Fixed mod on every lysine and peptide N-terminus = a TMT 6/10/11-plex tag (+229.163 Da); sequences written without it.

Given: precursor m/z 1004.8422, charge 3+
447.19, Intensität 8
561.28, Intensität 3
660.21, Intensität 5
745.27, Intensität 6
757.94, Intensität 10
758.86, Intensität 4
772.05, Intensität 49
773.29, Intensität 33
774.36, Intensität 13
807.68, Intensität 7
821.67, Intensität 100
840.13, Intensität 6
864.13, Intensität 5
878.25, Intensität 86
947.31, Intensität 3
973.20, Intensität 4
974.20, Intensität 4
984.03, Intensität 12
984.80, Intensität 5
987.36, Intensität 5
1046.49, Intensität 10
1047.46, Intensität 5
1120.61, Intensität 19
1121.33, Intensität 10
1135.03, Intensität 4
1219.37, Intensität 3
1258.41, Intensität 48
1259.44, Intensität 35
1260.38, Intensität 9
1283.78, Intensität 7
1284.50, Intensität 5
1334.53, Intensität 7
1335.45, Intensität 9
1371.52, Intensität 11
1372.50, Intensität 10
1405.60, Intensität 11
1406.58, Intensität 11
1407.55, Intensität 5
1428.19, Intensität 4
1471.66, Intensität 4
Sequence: WLSEPMFVDAHVIPDGTDPNDAK
Confidence: very high, 99%
Modifications: only the fixed ones | Chemical formula: C130[13C]8H208N30[15N]2O41S | Calculated mass: 3011.5105 Da | Organism: Homo sapiens | Order taken from the database: W1-E4, P5-V8, P14-D15, G16-D18, P19-D21, A22-K23
Peak annotations: {"447.19": "y2", "773.29": "y5", "1046.49": "y8", "1258.41": "y10", "1371.52": "y11", "1135.03": "y19++", "745.27": "b4", "1219.37": "b8", "1334.53": "b9", "1405.60": "b10", "772.05": "b11++", "821.67": "b12++", "878.25": "b13++", "984.03": "b15++", "1120.61": "b18++", "1283.78": "b21++", "774.36": "y5 13C", "1047.46": "y8 13C", "1259.44": "y10 13C", "1372.50": "y11 13C", "1406.58": "b10 13C"}

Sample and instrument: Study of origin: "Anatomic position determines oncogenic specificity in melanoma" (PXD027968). Sample organism: Homo sapiens. Sample conditions: strain: WM3918; material: melanoma cells; genotype: CRKL overexpression; extract: anti-V5 immunoprecipitation; multiplexed groups: V5-tagged CRKL bait (6 replicates) and untagged CRKL control (5 replicates). Cleaved with trypsin. The fragmentation method was CID, and the measurements were made on Orbitrap Fusion Lumos. MS2 resolution: low (0.5 m/z tolerance).